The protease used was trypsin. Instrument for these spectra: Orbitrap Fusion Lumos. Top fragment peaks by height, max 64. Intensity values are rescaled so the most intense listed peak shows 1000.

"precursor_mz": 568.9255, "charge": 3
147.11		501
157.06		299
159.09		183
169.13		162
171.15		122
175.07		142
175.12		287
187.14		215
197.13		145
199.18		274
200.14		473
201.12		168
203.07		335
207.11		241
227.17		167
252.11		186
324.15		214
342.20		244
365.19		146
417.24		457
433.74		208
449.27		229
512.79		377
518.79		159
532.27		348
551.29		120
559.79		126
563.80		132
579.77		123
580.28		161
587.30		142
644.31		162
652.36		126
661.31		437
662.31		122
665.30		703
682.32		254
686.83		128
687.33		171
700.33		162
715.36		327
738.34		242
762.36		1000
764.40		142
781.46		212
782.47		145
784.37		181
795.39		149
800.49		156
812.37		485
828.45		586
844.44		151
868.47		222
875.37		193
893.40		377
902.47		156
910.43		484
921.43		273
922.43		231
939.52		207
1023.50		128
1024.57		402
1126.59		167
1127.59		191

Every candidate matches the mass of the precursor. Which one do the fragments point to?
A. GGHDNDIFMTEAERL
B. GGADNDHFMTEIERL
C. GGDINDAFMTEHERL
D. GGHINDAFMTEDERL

GGHINDAFMTEDERL, candidate D. Count of matched b and y ions: 2 for A, 1 for B, 2 for C and 9 for D.

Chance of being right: 99%
Explained peaks:
m/z 252.11: b3
m/z 324.15: b7-H2O 2+
m/z 365.19: b4
m/z 417.24: y3
m/z 532.27: y4
m/z 661.31: y5
m/z 665.30: b7
m/z 762.36: y6
m/z 812.37: b8
m/z 893.40: y7